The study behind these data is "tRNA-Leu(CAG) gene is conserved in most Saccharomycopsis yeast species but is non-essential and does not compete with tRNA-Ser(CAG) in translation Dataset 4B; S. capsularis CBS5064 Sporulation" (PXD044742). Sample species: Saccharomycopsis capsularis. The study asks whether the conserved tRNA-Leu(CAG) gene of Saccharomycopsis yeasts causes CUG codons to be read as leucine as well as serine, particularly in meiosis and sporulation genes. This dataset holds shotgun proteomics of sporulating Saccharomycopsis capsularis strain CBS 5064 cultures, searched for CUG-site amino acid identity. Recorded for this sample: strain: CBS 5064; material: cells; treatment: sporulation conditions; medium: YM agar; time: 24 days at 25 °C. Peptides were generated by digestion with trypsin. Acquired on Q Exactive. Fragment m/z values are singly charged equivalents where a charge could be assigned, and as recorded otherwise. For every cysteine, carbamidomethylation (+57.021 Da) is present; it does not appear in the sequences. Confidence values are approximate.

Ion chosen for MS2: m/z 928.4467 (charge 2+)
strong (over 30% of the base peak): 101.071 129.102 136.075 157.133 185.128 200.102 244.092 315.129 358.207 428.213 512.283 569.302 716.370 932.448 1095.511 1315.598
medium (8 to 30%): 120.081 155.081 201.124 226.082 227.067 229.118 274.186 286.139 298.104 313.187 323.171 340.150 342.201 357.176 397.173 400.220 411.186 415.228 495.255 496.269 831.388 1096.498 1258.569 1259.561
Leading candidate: IAQDLGYYTDFGPGPNK
Certainty: confident, 99%
Mods: none
Formula: C85H122N20O27
Monoisotopic mass: 1854.8788 Da
Share of listed intensity explained: 87%
Bonds covered: 13 of 16
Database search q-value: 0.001
Protein: Cwh43 protein (DASC09_031220, A0AAV5QMN4)
Ion assignments:
- Imm-Q, 101.07
- Imm-F, 120.08
- y1-H2O, 129.10
- Imm-Y, 136.08
- GP internal, 155.08
- a2, 157.13
- b2, 185.13
- AQ internal, 200.10
- DL-CO internal, 201.12
- DL internal, 229.12
- QD internal, 244.09
- DLG internal, 286.14
- b3, 313.19
- AQD internal, 315.13
- QDL internal, 357.18
- y3, 358.21
- a4, 400.22
- b4-NH3, 411.19
- y4, 415.23
- b4, 428.21
- y5-NH3, 495.26
- y5, 512.28
- y6, 569.30
- y7, 716.37
- y8, 831.39
- y9, 932.45
- y10, 1095.51
- y11, 1258.57
- y12, 1315.60